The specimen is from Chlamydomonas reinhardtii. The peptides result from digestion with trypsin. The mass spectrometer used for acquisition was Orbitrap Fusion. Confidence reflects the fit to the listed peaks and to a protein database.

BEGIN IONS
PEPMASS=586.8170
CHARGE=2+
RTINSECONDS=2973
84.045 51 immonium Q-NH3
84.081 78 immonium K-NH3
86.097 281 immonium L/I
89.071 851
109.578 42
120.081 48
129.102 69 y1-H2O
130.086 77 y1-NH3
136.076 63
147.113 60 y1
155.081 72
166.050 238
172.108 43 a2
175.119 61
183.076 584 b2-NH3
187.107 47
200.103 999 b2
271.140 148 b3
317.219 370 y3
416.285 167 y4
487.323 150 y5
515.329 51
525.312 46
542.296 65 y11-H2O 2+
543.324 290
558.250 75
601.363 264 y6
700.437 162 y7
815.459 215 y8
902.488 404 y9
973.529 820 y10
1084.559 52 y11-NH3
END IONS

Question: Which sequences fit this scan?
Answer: {"AQASDVNAVGLK": 0.99}

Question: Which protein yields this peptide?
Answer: Zeta-carotene desaturase (CHLRE_07g314150v5, A8I647), residues 46 to 57.

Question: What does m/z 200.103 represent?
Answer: The peak at m/z 200.103 is b2: the first 2 residues (AQ), charge 1+.